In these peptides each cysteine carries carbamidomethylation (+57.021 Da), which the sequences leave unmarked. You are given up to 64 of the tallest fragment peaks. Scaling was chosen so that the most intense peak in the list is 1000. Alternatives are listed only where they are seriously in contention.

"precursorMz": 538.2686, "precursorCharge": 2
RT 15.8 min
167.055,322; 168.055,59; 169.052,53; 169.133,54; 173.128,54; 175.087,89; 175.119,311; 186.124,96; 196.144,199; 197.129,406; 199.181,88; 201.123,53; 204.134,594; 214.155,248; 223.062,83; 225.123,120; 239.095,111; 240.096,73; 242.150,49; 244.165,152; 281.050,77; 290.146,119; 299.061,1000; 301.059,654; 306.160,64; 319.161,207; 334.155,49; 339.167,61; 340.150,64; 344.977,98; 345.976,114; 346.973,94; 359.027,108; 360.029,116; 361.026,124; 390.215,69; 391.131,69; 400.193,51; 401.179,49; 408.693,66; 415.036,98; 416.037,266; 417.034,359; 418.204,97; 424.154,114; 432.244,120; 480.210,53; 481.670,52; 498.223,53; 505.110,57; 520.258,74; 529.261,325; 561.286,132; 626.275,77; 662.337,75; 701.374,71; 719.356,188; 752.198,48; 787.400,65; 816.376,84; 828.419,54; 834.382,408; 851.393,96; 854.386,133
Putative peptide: QIDGTELDGK, 0.99
Elemental formula: C44H74N12O19; Monoisotopic mass: 1074.5193 Da; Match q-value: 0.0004; Precursor neutral mass: 1074.523 Da; Order not shown by the fragments: Q1-I2, G9-K10
What each peak is:
204.134 y2
319.161 y3
432.244 y4
561.286 y5
662.337 y6
719.356 y7
834.382 y8
242.150 b2
186.124 y2-H2O
816.376 y8-H2O
408.693 y8-H2O++
225.123 b2-NH3
339.167 b3-H2O
340.150 b3-NH3
498.223 b5-NH3
626.275 b6-H2O
854.386 b8-H2O
214.155 a2
529.261 p-H2O++

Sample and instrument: The sample was taken from Nicotiana benthamiana. The study asks how TOR kinase regulates the chloroplast ppGpp synthase RSH3. Proteomic runs in Nicotiana benthamiana leaves test proximity labelling of proteins by TurboID-LST8 against a TurboID-YFP control (with or without co-expressed RSH3-GFP, 30 min or 2 h biotin). They also map phosphosites on immunoprecipitated RSH3 N-terminal region-GFP after TOR inhibition with AZD-8055 or a mock control. Conditions of this sample: material: leaf; treatment: biotin labelling; time: 30 min; extract: streptavidin enrichment of biotinylated proteins. Proteins were subjected to digestion with trypsin. Fragmentation: HCD; instrument: Q Exactive.